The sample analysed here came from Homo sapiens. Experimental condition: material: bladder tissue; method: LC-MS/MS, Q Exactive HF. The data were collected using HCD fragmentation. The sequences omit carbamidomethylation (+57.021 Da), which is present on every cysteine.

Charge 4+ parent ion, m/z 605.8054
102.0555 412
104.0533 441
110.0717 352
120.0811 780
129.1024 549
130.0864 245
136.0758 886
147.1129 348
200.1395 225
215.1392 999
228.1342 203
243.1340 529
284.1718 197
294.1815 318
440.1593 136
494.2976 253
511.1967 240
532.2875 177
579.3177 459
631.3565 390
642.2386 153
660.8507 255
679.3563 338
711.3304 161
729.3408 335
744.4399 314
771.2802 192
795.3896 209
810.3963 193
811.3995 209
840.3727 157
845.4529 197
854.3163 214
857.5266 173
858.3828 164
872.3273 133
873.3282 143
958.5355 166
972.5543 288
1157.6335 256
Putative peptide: LEEGKGDLEEYGQDLLHTVFK
Probability correct: 0.98
Molecular formula: C108H166N26O37 | Calculated monoisotopic mass: 2419.1907 Da | Error: +0.7 ppm | Share of listed intensity explained: 67% | Bonds covered: 11 of 20 | Protein match: Nicotinamide phosphoribosyltransferase (NAMPT, P43490) | Protein positions: 443-463 | Precursor neutral mass: 2419.192 Da | Residues whose order the peaks leave open: L1-E2, E3-D7, L8-E10, G12-Q13, T18-V19
Matched peaks: immonium E = 102.0555 | immonium H = 110.0717 | immonium F = 120.0811 | y1-H2O = 129.1024 | y1-NH3 = 130.0864 | immonium Y = 136.0758 | y1 = 147.1129 | a2 = 215.1392 | b2 = 243.1340 | y2 = 294.1815 | y4 = 494.2976 | y10++ = 579.3177 | y5 = 631.3565 | y11++ = 660.8507 | b7-H2O = 711.3304 | b7 = 729.3408 | y6 = 744.4399 | y7 = 857.5266 | y8 = 972.5543 | y10 = 1157.6335